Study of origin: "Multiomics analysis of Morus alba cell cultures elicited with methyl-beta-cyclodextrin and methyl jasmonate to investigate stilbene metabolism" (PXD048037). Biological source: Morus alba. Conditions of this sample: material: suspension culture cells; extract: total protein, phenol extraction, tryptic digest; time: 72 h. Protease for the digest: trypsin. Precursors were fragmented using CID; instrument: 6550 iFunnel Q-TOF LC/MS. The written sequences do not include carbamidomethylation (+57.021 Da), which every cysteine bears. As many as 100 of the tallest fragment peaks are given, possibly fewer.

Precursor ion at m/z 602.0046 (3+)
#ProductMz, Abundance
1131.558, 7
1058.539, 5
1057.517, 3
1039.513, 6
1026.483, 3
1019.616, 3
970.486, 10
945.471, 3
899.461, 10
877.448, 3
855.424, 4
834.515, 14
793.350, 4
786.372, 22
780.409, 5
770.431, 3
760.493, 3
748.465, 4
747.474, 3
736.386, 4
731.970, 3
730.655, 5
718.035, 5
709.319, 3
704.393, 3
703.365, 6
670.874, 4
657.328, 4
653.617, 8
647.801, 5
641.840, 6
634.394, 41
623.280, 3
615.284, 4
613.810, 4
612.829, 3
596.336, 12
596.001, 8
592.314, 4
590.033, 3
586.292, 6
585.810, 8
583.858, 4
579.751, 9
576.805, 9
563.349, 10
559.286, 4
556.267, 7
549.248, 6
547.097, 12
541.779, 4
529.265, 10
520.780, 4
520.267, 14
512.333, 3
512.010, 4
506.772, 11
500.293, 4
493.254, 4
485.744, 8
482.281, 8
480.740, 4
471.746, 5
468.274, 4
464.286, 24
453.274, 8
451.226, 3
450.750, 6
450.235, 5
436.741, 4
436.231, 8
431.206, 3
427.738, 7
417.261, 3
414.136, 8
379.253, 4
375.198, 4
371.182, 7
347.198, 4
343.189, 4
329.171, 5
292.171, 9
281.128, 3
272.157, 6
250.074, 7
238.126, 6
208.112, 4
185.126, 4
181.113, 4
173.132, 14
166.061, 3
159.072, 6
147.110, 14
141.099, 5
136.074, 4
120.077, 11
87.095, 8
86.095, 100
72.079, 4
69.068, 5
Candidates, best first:
1. YTAHLAELASIAVGFIK [very strong, 99%]
Mods: none | Formula: C85H134N20O23 | Explained intensity: 50% | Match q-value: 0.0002 | Observed mass: 1802.992 Da | Residues whose order the peaks leave open: Y1-L5, G14-K17
What each peak is: 464.286 [y4], 563.349 [y5], 634.394 [y6], 747.474 [y7], 834.515 [y8], 453.274 [y9^2], 586.292 [b5], 657.328 [b6], 329.171 [b6^2], 786.372 [b7], 899.461 [b8], 450.235 [b8^2], 970.486 [b9], 485.744 [b9^2], 1057.517 [b10], 529.265 [b10^2], 585.810 [b11^2], 670.874 [b13^2], 1039.513 [b10-H2O], 520.267 [b10-H2O^2], 576.805 [b11-H2O^2], 596.001 [p-H2O^3], 596.336 [p-NH3^3], 185.126 [int(LA)], 272.157 [int(LAS)], 375.198 [int(AVGF)], 451.226 [int(HLAE)], 72.079 [imm V], 86.095 [imm L/I], 136.074 [imm Y]